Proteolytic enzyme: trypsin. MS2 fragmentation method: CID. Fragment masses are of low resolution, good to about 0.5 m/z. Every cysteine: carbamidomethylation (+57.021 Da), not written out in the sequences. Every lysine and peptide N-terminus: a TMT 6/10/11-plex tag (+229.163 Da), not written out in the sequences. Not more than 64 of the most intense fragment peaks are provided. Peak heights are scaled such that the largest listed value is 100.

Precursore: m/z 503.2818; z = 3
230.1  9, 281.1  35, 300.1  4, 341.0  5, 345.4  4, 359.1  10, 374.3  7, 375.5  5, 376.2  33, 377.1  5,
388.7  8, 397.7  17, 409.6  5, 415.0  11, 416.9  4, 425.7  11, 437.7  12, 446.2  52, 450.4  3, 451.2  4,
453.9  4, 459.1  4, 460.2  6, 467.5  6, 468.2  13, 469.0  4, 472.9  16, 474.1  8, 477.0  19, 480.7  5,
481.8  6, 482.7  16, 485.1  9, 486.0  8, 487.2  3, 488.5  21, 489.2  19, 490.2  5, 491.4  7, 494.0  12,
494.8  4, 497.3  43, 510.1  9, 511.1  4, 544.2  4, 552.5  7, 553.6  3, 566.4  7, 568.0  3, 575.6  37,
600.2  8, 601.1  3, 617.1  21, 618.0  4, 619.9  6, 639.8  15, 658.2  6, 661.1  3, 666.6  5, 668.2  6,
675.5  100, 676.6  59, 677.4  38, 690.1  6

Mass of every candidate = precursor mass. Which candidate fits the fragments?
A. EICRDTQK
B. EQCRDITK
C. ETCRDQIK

Candidate C, ETCRDQIK. Matching the b and y ions to the spectrum gives 4 for A, 7 for B and 11 for C.

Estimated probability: 98%
Fragment assignments:
376.2 → y1
489.2 → y2
617.1 → y3
575.6 → y7^2
359.1 → b1
460.2 → b2
388.7 → b4^2
446.2 → b5^2
510.1 → b6^2
600.2 → y3-17
497.3 → p-18^3
377.1 → y1+i
490.2 → y2+i
601.1 → y3-17+i
618.0 → y3+i